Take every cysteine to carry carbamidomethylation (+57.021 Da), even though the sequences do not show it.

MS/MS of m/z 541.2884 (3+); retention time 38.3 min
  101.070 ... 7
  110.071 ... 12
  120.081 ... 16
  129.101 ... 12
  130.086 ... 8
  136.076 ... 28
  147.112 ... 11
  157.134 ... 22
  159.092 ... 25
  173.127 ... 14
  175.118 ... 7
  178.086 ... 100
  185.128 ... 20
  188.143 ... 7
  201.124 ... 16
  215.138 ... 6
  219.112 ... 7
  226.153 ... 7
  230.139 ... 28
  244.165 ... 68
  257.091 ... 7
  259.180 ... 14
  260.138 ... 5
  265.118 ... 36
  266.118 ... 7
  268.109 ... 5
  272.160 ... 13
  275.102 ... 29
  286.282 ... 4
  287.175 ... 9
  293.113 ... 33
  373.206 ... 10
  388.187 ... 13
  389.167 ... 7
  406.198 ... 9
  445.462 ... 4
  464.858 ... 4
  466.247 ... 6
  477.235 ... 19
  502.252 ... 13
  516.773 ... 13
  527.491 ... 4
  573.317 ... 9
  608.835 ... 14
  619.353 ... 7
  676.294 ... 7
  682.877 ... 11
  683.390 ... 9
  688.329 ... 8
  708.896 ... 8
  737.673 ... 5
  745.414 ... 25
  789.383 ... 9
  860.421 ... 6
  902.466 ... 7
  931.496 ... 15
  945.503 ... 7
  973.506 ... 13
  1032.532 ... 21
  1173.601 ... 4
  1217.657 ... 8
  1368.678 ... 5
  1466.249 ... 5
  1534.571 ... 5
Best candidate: (ac)-YSIAITWGGHHIPK
Est. probability: 99%
Other possibilities: nothing close
Modified residues: acetylation on the N-terminus | Chemical formula: C77H112N20O19 | Calculated mass: 1620.8413 Da | Precursor error: +1.3 ppm | Intensity explained: 71% | Backbone bonds with an ion: 9 of 13 | Source protein: Filamin-B (FLNB, O75369) | Position in protein: 523-536 | Organism: Homo sapiens
Ions assigned:
  101.070 ... 7 (?)
  110.071 ... 12 (imm. H)
  120.081 ... 16 (?)
  129.101 ... 12 (y1-H2O)
  130.086 ... 8 (y1-NH3)
  136.076 ... 28 (imm. Y)
  147.112 ... 11 (y1)
  157.134 ... 22 (int IA-CO)
  159.092 ... 25 (imm. W)
  173.127 ... 14 (int SI-CO)
  175.118 ... 7 (?)
  178.086 ... 100 (a1)
  185.128 ... 20 (int IA)
  188.143 ... 7 (?)
  201.124 ... 16 (int SI)
  215.138 ... 6 (int IT)
  219.112 ... 7 (?)
  226.153 ... 7 (y2-H2O)
  230.139 ... 28 (?)
  244.165 ... 68 (y2)
  257.091 ... 7 (?)
  259.180 ... 14 (?)
  260.138 ... 5 (?)
  265.118 ... 36 (a2)
  266.118 ... 7 (?)
  268.109 ... 5 (?)
  272.160 ... 13 (int SIA)
  275.102 ... 29 (b2-H2O)
  286.282 ... 4 (?)
  287.175 ... 9 (?)
  293.113 ... 33 (b2)
  373.206 ... 10 (y7++)
  388.187 ... 13 (b3-H2O)
  389.167 ... 7 (int GGHH)
  406.198 ... 9 (b3)
  445.462 ... 4 (?)
  464.858 ... 4 (?)
  466.247 ... 6 (y8++)
  477.235 ... 19 (b4)
  502.252 ... 13 (?)
  516.773 ... 13 (y9++)
  527.491 ... 4 (?)
  573.317 ... 9 (y10++)
  608.835 ... 14 (y11++)
  619.353 ... 7 (?)
  676.294 ... 7 (?)
  682.877 ... 11 (?)
  683.390 ... 9 (?)
  688.329 ... 8 (?)
  708.896 ... 8 (y13++)
  737.673 ... 5 (?)
  745.414 ... 25 (y7)
  789.383 ... 9 (?)
  860.421 ... 6 (?)
  902.466 ... 7 (?)
  931.496 ... 15 (y8)
  945.503 ... 7 (?)
  973.506 ... 13 (?)
  1032.532 ... 21 (y9)
  1173.601 ... 4 (?)
  1217.657 ... 8 (?)
  1368.678 ... 5 (?)
  1466.249 ... 5 (?)
  1534.571 ... 5 (?)

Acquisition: The sample material stems from Homo sapiens. The sample was digested using trypsin. Fragmentation method: HCD.